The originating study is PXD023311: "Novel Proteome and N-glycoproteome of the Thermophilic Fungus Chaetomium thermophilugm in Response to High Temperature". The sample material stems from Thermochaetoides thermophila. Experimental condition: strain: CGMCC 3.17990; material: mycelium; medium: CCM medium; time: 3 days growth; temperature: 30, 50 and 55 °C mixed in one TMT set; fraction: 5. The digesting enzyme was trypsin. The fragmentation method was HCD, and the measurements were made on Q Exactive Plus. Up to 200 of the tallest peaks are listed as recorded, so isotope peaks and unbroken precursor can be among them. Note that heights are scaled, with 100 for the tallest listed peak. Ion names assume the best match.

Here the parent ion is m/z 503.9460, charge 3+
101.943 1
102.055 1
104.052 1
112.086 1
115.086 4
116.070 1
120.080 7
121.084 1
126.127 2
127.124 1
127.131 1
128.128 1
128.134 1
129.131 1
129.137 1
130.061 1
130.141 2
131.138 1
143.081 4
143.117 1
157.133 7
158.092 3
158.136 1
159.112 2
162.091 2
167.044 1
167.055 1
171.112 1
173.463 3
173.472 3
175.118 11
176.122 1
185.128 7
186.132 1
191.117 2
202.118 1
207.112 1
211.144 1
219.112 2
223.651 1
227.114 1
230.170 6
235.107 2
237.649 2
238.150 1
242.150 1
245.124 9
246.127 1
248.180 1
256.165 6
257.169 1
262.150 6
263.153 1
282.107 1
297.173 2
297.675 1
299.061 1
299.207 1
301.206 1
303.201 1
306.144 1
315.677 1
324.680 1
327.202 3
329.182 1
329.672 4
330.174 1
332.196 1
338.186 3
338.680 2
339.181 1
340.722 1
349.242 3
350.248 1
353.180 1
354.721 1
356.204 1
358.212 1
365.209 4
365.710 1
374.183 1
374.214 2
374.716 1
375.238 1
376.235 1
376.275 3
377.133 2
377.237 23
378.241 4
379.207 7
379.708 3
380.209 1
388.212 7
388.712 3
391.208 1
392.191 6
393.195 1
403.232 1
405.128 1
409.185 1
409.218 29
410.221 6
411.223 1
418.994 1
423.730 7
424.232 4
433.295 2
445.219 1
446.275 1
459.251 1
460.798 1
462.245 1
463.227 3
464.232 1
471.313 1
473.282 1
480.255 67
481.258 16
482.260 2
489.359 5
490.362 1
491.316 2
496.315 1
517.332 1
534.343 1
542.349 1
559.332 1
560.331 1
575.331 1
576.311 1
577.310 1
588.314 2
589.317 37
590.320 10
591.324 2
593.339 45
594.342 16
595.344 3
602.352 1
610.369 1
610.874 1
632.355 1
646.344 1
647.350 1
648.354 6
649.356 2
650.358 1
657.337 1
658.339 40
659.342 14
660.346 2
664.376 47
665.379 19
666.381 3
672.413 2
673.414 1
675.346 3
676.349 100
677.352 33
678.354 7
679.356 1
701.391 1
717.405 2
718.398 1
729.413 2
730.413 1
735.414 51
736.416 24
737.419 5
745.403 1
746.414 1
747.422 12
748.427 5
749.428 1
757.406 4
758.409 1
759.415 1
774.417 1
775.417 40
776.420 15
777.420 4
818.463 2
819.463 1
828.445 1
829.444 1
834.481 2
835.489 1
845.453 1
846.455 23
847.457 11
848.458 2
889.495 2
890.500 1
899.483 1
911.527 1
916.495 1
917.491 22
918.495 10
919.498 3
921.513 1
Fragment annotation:
| m/z | ion |
|---|---|
| 175.118 | y1 |
| 262.150 | y2 |
| 409.218 | y3 |
| 480.255 | y4 |
| 593.339 | y5 |
| 297.173 | y5^2 |
| 664.376 | y6 |
| 735.414 | y7 |
| 834.481 | y8 |
| 921.513 | y9 |
| 377.237 | b1 |
| 589.317 | b3 |
| 676.349 | b4 |
| 775.417 | b5 |
| 846.455 | b6 |
| 917.491 | b7 |
| 158.092 | y1-NH3 |
| 245.124 | y2-NH3 |
| 391.208 | y3-H2O |
| 392.191 | y3-NH3 |
| 462.245 | y4-H2O |
| 463.227 | y4-NH3 |
| 575.331 | y5-H2O |
| 576.311 | y5-NH3 |
| 647.350 | y6-NH3 |
| 717.405 | y7-H2O |
| 658.339 | b4-H2O |
| 757.406 | b5-H2O |
| 828.445 | b6-H2O |
| 899.483 | b7-H2O |
| 349.242 | a1 |
| 648.354 | a4 |
| 747.422 | a5 |
| 818.463 | a6 |
| 889.495 | a7 |
| 115.086 | internal AA-CO |
| 143.081 | internal AA |
| 143.117 | internal VA-CO |
| 157.133 | internal AL-CO |
| 171.112 | internal VA |
| 185.128 | internal AL |
| 191.117 | internal AF-CO |
| 207.112 | internal FS-CO |
| 219.112 | internal AF |
| 235.107 | internal FS |
| 242.150 | internal VAA |
| 256.165 | internal AAL |
| 306.144 | internal AFS |
| 327.202 | internal AALA |
| 329.182 | internal SVAA |
| 332.196 | internal LAF |
| 403.232 | internal ALAF |
| 112.086 | imm R-NH3 |
| 120.080 | imm F |
| 230.170 | tag ion |
| 126.127 | tag reporter |
| 127.124 | tag reporter |
| 127.131 | tag reporter |
| 128.128 | tag reporter |
| 128.134 | tag reporter |
| 129.131 | tag reporter |
| 129.137 | tag reporter |
| 130.141 | tag reporter |
| 131.138 | tag reporter |
| 121.084 | imm F M+1 |
| 158.136 | internal AL-CO M+1 |
| 176.122 | y1 M+1 |
| 186.132 | internal AL M+1 |
| 246.127 | y2-NH3 M+1 |
| 257.169 | internal AAL M+1 |
| 263.153 | y2 M+1 |
| 297.675 | y5^2 M+1 |
| 350.248 | a1 M+1 |
| 378.241 | b1 M+1 |
| 393.195 | y3-NH3 M+1 |
| 410.221 | y3 M+1 |
| 411.223 | y3 M+2 |
| 464.232 | y4-NH3 M+1 |
| 481.258 | y4 M+1 |
| 482.260 | y4 M+2 |
| 590.320 | b3 M+1 |
| 591.324 | b3 M+2 |
| 594.342 | y5 M+1 |
| 595.344 | y5 M+2 |
| 649.356 | a4 M+1 |
| 650.358 | a4 M+2 |
| 659.342 | b4-H2O M+1 |
| 660.346 | b4-H2O M+2 |
| 665.379 | y6 M+1 |
| 666.381 | y6 M+2 |
| 677.352 | b4 M+1 |
| 678.354 | b4 M+2 |
| 679.356 | b4 M+3 |
| 736.416 | y7 M+1 |
| 737.419 | y7 M+2 |
| 748.427 | a5 M+1 |
| 749.428 | a5 M+2 |
| 758.409 | b5-H2O M+1 |
| 759.415 | b5-H2O M+2 |
| 776.420 | b5 M+1 |
| 777.420 | b5 M+2 |
| 819.463 | a6 M+1 |
| 829.444 | b6-H2O M+1 |
| 835.489 | y8 M+1 |
| 847.457 | b6 M+1 |
| 848.458 | b6 M+2 |
| 890.500 | a7 M+1 |
| 918.495 | b7 M+1 |
| 919.498 | b7 M+2 |
Putative peptide: [TMT6plex]-FPDSVAALAFSR
Estimated confidence: 99%
Alternative assignments: none in contention
Modified residues: a TMT 6/10/11-plex tag on the N-terminus | Chemical formula: C67[13C]4H109N16[15N]O19 | Theoretical neutral mass: 1508.8190 Da | Mass error: -1.9 ppm | Matched intensity: 87% | Bonds covered: 10 of 11 | Source protein: Uncharacterized protein (CTHT_0034550, G0S6D7) | Position in protein: 295-306 | Species: Chaetomium thermophilum | Measured neutral mass: 1508.816 Da